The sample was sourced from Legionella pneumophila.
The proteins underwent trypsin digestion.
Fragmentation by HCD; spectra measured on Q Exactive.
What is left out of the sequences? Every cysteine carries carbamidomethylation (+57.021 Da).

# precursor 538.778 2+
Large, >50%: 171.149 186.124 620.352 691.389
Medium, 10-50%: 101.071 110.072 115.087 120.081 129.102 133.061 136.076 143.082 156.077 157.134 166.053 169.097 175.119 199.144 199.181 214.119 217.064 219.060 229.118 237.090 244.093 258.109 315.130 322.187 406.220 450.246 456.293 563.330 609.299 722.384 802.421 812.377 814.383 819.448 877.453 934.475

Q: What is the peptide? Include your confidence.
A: AADQAGIQFR - near certain, 99%

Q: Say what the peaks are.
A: y5 = 620.352 | y6 = 691.389 | b2 = 143.082 | internal DQ = 244.093 | y1 = 175.119 | F immonium = 120.081 | a2 = 115.087 | Q immonium = 101.071 | y3 = 450.246 | y8 = 934.475 | b7-H2O = 609.299 | y7 = 819.448 | y7-NH3 = 802.421 | y2 = 322.187 | internal ADQ = 315.130 | b3 = 258.109 | y4 = 563.330

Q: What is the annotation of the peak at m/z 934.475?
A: m/z 934.475 represents y8, namely the last 8 residues (DQAGIQFR), charge 1+.